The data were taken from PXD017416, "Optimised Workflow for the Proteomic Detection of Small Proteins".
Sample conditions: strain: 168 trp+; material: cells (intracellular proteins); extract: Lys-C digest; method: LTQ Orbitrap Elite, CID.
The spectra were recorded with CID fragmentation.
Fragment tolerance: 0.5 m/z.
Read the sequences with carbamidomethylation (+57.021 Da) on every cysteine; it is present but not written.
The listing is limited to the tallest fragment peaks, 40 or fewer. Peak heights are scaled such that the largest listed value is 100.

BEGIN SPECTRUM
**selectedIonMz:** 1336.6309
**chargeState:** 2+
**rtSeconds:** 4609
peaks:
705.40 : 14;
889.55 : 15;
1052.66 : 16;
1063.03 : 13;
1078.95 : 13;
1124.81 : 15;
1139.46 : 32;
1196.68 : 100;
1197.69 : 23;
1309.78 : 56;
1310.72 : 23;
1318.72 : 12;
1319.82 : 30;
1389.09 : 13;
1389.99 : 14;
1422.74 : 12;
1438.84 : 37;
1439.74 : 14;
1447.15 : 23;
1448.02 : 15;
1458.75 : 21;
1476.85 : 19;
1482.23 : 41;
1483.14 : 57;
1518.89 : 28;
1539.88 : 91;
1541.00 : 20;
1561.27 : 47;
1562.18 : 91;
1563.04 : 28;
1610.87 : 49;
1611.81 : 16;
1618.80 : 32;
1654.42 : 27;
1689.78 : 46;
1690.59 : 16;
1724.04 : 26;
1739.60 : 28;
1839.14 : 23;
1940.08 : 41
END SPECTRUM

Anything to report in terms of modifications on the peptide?
No, nothing to report.

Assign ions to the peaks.
889.55 is y8+; 1052.66 is y9+; 1196.68 is y11+; 1309.78 is y12+; 1438.84 is y13+; 1539.88 is y14+; 1610.87 is y15+; 1724.04 is y16+; 1839.14 is y17+; 1940.08 is y18+; 1476.85 is b14+; 1458.75 is b14-H2O+; 705.40 is y6+ or a7+; 1197.69 is y11+ M+1; 1310.72 is y12+ M+1; 1439.74 is y13+ M+1; 1541.00 is y14+ M+1; 1611.81 is y15+ M+1

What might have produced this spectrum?
GMSQDTITDLATEIGSYLANEVESK 0.99